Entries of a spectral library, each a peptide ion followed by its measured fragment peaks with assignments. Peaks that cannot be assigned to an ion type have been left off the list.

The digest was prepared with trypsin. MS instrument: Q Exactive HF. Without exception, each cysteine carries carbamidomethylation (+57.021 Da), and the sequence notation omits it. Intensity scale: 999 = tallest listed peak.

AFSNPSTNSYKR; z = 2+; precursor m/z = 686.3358
167.080   18 (internal-PS-H2O)
174.087   31 (internal-SN-CO)
175.118   178 (y1)
184.071   23 (internal-SN-H2O)
185.092   21 (internal-PS)
191.117   602 (a2)
202.082   100 (internal-SN)
219.112   396 (b2)
235.107   23 (internal-FS)
288.133   133 (b3-H2O)
306.143   83 (b3)
402.177   47 (b4-H2O)
428.216   30 (y7(2+))
476.744   345 (y8(2+))
533.768   38 (y9(2+))
553.307   81 (y4)
667.352   100 (y5)
768.397   112 (y6)
855.421   183 (y7)
935.450   88 (y8-NH3)
952.481   999 (y8)
1066.526   128 (y9)
1136.545   47 (y10-NH3)
1153.560   255 (y10)
Confidence: confident